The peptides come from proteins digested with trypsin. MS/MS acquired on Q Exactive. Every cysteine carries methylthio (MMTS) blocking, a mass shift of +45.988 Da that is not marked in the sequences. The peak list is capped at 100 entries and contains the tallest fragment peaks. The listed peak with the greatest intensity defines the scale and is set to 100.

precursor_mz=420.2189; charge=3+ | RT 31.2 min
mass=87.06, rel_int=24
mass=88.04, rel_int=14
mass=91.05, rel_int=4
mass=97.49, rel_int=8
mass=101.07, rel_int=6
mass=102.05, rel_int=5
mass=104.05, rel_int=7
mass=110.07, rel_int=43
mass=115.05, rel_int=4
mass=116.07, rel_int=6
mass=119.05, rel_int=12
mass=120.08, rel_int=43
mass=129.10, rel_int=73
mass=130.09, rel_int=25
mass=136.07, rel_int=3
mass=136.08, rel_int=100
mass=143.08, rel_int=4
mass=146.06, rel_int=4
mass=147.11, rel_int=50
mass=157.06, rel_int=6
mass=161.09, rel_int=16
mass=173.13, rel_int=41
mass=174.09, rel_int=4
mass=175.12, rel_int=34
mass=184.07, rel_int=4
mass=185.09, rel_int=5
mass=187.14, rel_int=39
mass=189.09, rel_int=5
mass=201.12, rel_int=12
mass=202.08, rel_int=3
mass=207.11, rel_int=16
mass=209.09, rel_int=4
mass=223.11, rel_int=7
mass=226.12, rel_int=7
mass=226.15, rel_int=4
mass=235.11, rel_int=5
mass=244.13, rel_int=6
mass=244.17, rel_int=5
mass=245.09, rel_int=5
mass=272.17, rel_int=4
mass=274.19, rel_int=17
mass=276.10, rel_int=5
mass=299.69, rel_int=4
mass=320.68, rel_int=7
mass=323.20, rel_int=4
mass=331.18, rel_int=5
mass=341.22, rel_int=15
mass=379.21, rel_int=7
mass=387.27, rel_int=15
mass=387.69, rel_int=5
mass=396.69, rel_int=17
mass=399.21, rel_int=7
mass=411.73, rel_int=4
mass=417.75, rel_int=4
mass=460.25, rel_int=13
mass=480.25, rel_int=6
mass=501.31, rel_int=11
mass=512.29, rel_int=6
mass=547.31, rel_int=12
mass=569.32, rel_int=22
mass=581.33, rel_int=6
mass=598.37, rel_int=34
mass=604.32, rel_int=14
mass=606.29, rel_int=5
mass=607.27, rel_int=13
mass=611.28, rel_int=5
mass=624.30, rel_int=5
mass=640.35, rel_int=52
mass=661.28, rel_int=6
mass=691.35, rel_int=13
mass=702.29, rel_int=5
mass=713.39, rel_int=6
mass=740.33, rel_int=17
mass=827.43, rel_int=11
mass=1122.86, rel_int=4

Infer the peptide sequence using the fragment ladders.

Converting the precursor at m/z 420.2189 (3+) to neutral mass gives 1257.635 Da.

y series, read from the C-terminus, beginning at water plus a proton (19.018):
y1 175.12: +156.10 = R
y2 274.19: +99.07 = V
y3 387.27: +113.08 = L/I
y4 501.31: +114.04 = N
y5 598.37: +97.06 = P
y6 713.39: +115.02 = D
y7 827.43: +114.04 = N
MH+ exceeds the last y ion by 431.21, corresponding to unidentified residues

The b series goes from the N-terminus, and its starting value is a proton (1.007):
b2 189.09: +188.08 = perhaps S + T (order unknown)
b? 661.28: +472.19 = unidentified residues

The complement of y 827.43 lies 243.13 from b 189.09: perhaps D + K, or R + S (order unknown)

These steps get as far as <gap 188.08><gap 243.13>NDPNLVR, leaving the gaps open. Mass does not tell L from I, so L stands for either.

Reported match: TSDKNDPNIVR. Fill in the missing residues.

The gap of 188.08 is TS, calculated 188.080.
The gap of 243.13 is DK, calculated 243.122.
Peptide mass: 1257.631 Da (calculated).

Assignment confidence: 0.99
Fragment assignments: [(175.12, "y1"), (598.37, "y5"), (87.06, "imm N"), (274.19, "y2"), (161.09, "a2"), (387.27, "y3"), (88.04, "imm D"), (501.31, "y4"), (827.43, "y7"), (581.33, "y5-17"), (713.39, "y6"), (661.28, "b6"), (189.09, "b2"), (299.69, "y5^2")]